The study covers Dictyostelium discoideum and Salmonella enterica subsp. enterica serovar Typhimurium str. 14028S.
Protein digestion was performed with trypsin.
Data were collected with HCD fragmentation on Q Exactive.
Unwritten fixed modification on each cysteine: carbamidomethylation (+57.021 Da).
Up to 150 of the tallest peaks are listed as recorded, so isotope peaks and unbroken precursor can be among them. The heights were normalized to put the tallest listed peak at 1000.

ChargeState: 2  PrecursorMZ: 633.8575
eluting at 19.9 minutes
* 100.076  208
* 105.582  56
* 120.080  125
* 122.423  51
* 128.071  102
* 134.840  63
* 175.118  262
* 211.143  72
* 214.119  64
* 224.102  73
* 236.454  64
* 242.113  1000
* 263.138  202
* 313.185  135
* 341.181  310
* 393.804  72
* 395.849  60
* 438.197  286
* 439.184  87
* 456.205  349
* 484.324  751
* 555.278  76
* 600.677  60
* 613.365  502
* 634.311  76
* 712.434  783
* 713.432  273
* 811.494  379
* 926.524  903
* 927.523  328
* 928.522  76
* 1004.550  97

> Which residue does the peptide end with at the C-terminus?
Arginine [R].

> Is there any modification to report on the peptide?
Yes, it bears formylation on the N-terminus.

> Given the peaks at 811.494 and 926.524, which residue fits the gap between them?
For a gap of 115.030, the match is aspartate (D), with residue mass 115.027.

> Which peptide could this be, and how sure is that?
[Formyl]-VNVDVVEPLVR (fairly confident, 90%)

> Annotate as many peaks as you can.
100.076: a1
128.071: b1
175.118: y1
211.143: int. PL
214.119: a2
224.102: b2-H2O
242.113: b2
313.185: a3
341.181: b3
438.197: b4-H2O
439.184: b4-NH3
456.205: b4
484.324: y4
555.278: b5
613.365: y5
712.434: y6
713.432: y6 isotope
811.494: y7
926.524: y8
927.523: y8 isotope
928.522: y8 2nd isotope

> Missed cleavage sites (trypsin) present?
None.